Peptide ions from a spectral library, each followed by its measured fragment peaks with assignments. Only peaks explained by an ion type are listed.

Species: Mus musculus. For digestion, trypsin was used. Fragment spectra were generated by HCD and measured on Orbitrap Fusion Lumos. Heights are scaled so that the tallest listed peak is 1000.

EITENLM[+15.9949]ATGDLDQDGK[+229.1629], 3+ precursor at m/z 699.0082
1077.543, 38 "y(8)+i"
1076.540, 36 "y(8)"
904.496, 42 "y(6)"
791.410, 234 "y(5)"
774.387, 43 "y(5)-NH3"
773.399, 36 "y(5)-H2O"
682.341, 110 "b(6)-H2O"
676.383, 245 "y(4)"
659.357, 267 "y(4)-NH3"
658.371, 33 "y(4)-H2O"
587.268, 30 "b(5)"
569.257, 48 "b(5)-H2O"
548.325, 682 "y(3)"
530.314, 30 "y(3)-H2O"
458.225, 44 "int ITEN"
455.214, 32 "b(4)-H2O"
433.297, 1000 "y(2)"
376.276, 289 "y(1)"
375.170, 38 "int NLM[+15.9949]"
357.177, 41 "int ENL"
345.141, 163 "int TEN"
339.167, 38 "int ENL-H2O"
329.690, 97 "y(4)-H2O^2"
327.130, 56 "int TEN-H2O"
326.171, 106 "b(3)-H2O"
274.103, 112 "int TGD"
261.127, 33 "int LM[+15.9949]"
244.093, 108 "int EN"
243.134, 56 "b(2)"
231.097, 84 "int TE"
230.170, 282 "intact tag"
229.118, 83 "int DL"
228.134, 35 "int NL"
226.082, 38 "int EN-H2O"
225.123, 42 "b(2)-H2O"
219.080, 58 "int M[+15.9949]A"
215.139, 302 "a(2)"
213.087, 34 "int TE-H2O"
201.123, 63 "int DL-CO"
173.092, 31 "int AT"
145.097, 42 "int AT-CO"
Match confidence: near certain, 99%

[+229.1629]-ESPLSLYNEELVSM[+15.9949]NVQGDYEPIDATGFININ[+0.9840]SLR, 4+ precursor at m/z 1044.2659
1603.839, 270 "b(12)"
1531.809, 453 "y(14)"
1514.802, 78 "y(14)-H2O+i"
1513.802, 74 "y(14)-H2O"
1505.775, 354 "b(11)+i"
1504.771, 273 "b(11)"
1487.753, 61 "b(11)-NH3"
1391.687, 430 "b(10)"
1374.669, 63 "b(10)-NH3"
1363.694, 65 "a(10)"
1321.675, 365 "y(12)"
1304.653, 66 "y(12)-NH3"
1262.644, 180 "b(9)"
1206.646, 288 "y(11)"
1135.609, 375 "y(10)"
1133.603, 237 "b(8)"
1034.562, 574 "y(9)"
1019.560, 574 "b(7)"
991.566, 80 "a(7)"
977.540, 146 "y(8)"
856.497, 850 "b(6)"
838.486, 172 "b(6)-H2O"
830.472, 294 "y(7)"
828.501, 115 "a(6)"
743.413, 543 "b(5)"
725.402, 265 "b(5)-H2O"
717.389, 299 "y(6)"
656.381, 376 "b(4)"
603.345, 84 "y(5)"
490.262, 459 "y(4)"
473.235, 59 "y(4)-NH3"
448.185, 153 "int VSM[+15.9949]N"
446.244, 177 "b(2)"
407.156, 64 "int YNE"
397.208, 90 "int PIDA"
375.235, 1000 "y(3)"
373.135, 103 "int NEE"
359.212, 101 "b(1)"
349.117, 183 "int SM[+15.9949]N"
326.171, 309 "int PID"
301.114, 87 "int QGD"
293.113, 71 "int YE"
288.203, 66 "y(2)"
278.113, 95 "int YN"
262.085, 65 "int M[+15.9949]N"
259.093, 84 "int EE"
244.092, 132 "int NE"
235.074, 124 "int SM[+15.9949]"
226.082, 63 "int NE-H2O"
211.144, 74 "int PL"
183.149, 275 "int PL-CO"
175.119, 165 "y(1)"
136.075, 479 "immonium Y"
120.081, 75 "immonium F"
Match confidence: near certain, 99%